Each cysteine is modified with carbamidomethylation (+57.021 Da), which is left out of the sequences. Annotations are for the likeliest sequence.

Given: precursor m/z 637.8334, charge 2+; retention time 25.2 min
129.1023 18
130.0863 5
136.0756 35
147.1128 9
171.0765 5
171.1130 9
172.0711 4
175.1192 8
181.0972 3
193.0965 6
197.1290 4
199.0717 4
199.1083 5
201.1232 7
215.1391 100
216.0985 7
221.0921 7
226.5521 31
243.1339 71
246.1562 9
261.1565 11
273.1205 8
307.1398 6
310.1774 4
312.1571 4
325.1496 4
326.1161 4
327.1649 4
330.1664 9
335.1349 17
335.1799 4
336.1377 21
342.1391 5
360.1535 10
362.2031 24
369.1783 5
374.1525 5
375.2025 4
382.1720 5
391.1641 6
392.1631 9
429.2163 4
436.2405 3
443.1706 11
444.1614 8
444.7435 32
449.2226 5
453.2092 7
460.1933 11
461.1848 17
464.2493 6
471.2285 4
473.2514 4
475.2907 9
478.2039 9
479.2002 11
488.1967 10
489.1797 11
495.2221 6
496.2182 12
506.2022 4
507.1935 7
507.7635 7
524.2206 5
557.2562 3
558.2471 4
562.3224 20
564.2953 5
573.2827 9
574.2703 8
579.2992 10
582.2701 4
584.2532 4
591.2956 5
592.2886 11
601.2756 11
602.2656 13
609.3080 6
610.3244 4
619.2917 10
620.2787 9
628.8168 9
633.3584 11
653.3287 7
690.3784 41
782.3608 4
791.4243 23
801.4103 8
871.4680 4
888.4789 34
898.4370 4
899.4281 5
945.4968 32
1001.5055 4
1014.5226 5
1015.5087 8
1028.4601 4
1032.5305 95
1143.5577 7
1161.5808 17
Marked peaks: 147.1128 = y1 +K; 261.1565 = y2 +N; 362.2031 = y3 +T; 475.2907 = y4 +I; 562.3224 = y5 +S; 633.3584 = y6 +A; 690.3784 = y7 +G; 791.4243 = y8 +T; 888.4789 = y9 +P; 444.7435 = y9++; 945.4968 = y10 +G; 473.2514 = y10++; 1032.5305 = y11 +S; 1161.5808 = y12 +E; 243.1339 = b2 +IE; 330.1664 = b3 +S; 1014.5226 = b11; 129.1023 = y1-H2O; 130.0863 = y1-NH3; 464.2493 = y10-H2O++; 1015.5087 = y11-NH3; 507.7635 = y11-H2O++; 1143.5577 = y12-H2O; 312.1571 = b3-H2O; 369.1783 = b4-H2O; 782.3608 = b9-H2O; 215.1391 = a2; 171.1130 = internal PT-CO; 181.0972 = internal PT-H2O; 199.1083 = internal PT; 201.1232 = internal SI; 216.0985 = internal TN; 327.1649 = internal PTGA
Top candidate: IESGPTGASITNK (0.99)
Monoisotopic mass: 1273.6514 Da
Error: +0.7 ppm
Intensity explained: 55%
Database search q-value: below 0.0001
Order taken from the database: none

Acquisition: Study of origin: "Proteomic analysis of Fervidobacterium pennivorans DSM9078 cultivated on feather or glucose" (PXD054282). Sample from Fervidobacterium pennivorans DSM 9078. The enzyme used for digestion was trypsin. What were the spectra measured on? Orbitrap Exploris 480.